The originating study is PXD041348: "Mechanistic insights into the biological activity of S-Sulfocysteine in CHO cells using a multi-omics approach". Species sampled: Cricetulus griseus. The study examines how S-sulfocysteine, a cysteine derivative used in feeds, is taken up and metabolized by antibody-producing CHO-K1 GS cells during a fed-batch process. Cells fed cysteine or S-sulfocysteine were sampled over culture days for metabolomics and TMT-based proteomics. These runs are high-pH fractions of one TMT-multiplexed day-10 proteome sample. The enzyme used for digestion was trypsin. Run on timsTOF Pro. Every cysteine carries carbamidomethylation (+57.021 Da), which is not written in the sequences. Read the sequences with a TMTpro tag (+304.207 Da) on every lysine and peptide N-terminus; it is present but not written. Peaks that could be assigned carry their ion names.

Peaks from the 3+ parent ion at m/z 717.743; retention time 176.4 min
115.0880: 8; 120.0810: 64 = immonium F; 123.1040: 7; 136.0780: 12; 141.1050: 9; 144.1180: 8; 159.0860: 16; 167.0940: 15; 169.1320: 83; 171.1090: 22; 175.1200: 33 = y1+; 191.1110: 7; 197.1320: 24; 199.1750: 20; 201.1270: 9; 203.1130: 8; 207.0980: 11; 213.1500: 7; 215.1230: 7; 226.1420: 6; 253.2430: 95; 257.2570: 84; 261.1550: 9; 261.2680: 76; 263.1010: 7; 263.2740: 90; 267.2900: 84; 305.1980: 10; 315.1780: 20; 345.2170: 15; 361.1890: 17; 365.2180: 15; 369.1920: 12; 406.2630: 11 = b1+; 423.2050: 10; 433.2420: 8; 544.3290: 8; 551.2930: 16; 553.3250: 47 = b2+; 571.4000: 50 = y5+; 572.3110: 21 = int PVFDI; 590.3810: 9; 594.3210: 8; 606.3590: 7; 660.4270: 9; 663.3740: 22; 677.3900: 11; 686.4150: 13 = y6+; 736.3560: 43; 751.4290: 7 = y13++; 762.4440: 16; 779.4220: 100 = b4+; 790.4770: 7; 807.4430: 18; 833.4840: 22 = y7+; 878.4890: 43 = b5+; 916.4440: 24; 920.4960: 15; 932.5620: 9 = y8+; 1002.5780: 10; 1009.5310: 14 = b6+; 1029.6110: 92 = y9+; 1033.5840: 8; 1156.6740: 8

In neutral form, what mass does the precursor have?
The neutral mass is 2150.207 Da, from (m/z − 1.00728) × 3.

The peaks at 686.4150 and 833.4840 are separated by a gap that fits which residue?
Between the peaks lies a gap of 147.0690, matching phenylalanine (F), for which the residue mass is 147.0684.

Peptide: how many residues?
It contains 16 residues.

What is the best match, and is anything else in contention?
TFPEVMIPVFDILLGR - confident, 99%

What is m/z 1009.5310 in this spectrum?
The peak at m/z 1009.5310 is the ion b6+, which here means the first 6 residues (TFPEVM), charge 1+.

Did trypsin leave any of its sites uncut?
No site was missed.

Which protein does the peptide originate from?
Histone-lysine N-methyltransferase 2A (H671_4g12979, A0A061I640), residues 264 to 279; the same sequence is also encoded elsewhere (other genes: 1).